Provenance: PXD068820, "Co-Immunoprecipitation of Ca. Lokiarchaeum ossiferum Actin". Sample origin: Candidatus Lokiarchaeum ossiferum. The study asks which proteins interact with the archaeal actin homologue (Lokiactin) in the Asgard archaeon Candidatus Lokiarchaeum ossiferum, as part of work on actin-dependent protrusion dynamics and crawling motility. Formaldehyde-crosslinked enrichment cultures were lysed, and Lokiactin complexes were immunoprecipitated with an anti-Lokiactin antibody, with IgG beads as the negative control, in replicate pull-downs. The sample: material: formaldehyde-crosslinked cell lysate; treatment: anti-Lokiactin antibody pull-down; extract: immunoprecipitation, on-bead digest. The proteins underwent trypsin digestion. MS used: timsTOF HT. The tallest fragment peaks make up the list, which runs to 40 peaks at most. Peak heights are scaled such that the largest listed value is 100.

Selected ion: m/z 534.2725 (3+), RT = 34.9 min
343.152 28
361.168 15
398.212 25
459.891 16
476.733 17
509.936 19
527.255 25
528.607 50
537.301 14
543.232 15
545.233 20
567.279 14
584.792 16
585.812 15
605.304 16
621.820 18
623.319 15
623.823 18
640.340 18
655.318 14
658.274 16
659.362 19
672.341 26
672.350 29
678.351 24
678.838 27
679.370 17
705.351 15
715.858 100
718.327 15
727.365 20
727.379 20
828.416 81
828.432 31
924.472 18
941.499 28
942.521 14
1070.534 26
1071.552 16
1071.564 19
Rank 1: GISSSVELTSIEHNK
Conf.: 99%
Mods: none
Calculated monoisotopic mass: 1599.8104 Da
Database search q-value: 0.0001
Species: Candidatus Lokiarchaeum
Precursor neutral mass: 1599.796 Da
Stretches of unproven order: G1-I2, S4-V6, H13-K15
Explained peaks: SSSV internal 361.168 | y3 398.212 | y4 527.255 | p-17^3 528.607 | y5-17 623.319 | y5 640.340 | y12^2 672.341 | y13^2 715.858 | y6 727.379 | y7 828.416 | y8-17 924.472 | y8 941.499 | y9 1070.534